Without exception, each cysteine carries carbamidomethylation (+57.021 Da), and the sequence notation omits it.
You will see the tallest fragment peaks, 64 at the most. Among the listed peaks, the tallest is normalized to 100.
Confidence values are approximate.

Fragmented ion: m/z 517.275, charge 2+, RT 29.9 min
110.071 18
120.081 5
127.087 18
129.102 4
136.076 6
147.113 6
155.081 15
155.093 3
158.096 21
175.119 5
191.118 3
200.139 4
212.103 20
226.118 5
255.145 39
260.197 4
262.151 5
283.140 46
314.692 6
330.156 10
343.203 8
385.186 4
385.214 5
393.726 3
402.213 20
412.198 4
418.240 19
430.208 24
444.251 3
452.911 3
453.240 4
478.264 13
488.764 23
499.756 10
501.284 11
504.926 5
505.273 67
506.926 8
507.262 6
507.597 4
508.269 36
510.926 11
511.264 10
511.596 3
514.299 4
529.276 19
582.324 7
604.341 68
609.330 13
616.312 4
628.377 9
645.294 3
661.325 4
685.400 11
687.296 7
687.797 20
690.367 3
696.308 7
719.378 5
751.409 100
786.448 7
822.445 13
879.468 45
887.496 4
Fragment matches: y1 +R at 175.119 | y2 +S at 262.151 | y4 +GV at 418.240 | y5 +S at 505.273 | y6 +V at 604.341 | y7 +F at 751.409 | y8 +A at 822.445 | y9 +G at 879.468 | y10(2+) +P at 488.764 | b2 +GP at 155.081 | b3 +G at 212.103 | b4 +A at 283.140 | b5 +F at 430.208 | b6 +V at 529.276 | b7 +S at 616.312 | b5-H2O at 412.198 | b6-H2O at 511.264 | a2 at 127.087 | a4 at 255.145 | a5 at 402.213 | a6 at 501.284 | precursor-H2O(2+) at 508.269 | internal PGA at 226.118 | imm. F at 120.081
Ranking: {"GPGAFVSGVSR": "99%"}
Modified residues: none | Elemental formula: C45H72N14O14 | Calculated mass: 1032.5352 Da | Cleavages seen: 9 of 10 | Residues the ladder does not order: G8-V9

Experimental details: The sample: run type: standard. Fragmentation | HCD. Sample: chemically synthesised peptides.